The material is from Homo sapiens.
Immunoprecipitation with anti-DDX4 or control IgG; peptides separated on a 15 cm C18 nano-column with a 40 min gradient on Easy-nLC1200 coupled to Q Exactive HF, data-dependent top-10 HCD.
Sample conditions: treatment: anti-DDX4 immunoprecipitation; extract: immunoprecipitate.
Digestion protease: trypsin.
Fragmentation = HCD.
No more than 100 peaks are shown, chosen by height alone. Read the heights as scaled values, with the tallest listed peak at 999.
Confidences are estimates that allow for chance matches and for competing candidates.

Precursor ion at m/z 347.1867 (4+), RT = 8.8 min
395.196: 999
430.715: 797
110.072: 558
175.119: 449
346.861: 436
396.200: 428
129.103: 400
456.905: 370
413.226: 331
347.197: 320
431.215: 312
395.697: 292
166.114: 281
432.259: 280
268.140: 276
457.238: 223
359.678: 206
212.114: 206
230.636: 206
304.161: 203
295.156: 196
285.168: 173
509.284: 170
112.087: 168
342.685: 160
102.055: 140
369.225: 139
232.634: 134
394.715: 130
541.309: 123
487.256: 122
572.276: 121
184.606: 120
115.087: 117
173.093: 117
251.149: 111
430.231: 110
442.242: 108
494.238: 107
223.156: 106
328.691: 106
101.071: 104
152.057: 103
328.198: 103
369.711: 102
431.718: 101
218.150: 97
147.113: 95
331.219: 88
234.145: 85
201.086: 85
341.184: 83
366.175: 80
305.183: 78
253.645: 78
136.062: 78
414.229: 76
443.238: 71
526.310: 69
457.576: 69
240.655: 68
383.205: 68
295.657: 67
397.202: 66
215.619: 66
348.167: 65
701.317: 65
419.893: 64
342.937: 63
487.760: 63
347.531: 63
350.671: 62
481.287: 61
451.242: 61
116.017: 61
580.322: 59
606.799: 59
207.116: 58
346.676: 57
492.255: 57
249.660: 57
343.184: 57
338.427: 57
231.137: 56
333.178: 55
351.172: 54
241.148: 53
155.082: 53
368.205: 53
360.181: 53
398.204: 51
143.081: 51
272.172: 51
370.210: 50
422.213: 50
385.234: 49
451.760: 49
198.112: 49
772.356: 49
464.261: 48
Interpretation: QRQLAAEEERR
Estimated confidence: near certain
Mods: none
Explained intensity: 50%
Bonds covered: 10 of 10
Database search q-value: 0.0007
Source protein: Plectin (PLEC, Q15149)
Protein positions: 2109-2119
Order taken from the database: none
Fragment assignments:
a1+ 101.071
imm E 102.055
imm R-NH3 112.087
int. AA-CO 115.087
int. AA 143.081
y2++ 166.114
int. AE-CO 173.093
y1+ 175.119
b3-H2O++ 198.112
int. AE 201.086
b3++ 207.116
y3++ 230.636
y3++ M+1 231.137
b2-NH3+ 268.140
b2+ 285.168
y4++ 295.156
y4++ M+1 295.657
y2+ 331.219
p-H2O++++ 342.685
p-H2O++++ M+1 342.937
p-H2O++++ M+2 343.184
y5-H2O++ 350.671
y5-H2O++ M+1 351.172
y5++ 359.678
y5++ M+1 360.181
a3+ 385.234
y6++ 395.196
y6++ M+1 395.697
b3+ 413.226
b3+ M+1 414.229
y10+++ 419.893
y7++ 430.715
y7++ M+1 431.215
y7++ M+2 431.718
y3-NH3+ 443.238
y8++ 487.256
y8++ M+1 487.760
b4-NH3+ 509.284
b4+ 526.310
y4-NH3+ 572.276
b5-NH3+ 580.322
y5-NH3+ 701.317
y6-NH3+ 772.356
Likely co-fragmented peptide: VRGEVAPDAK (3+, m/z 347.86): y1+ 147.113, y2+ 218.150, y3+ 333.178, y4+ 430.231, b4+ 442.242, b5+ 541.309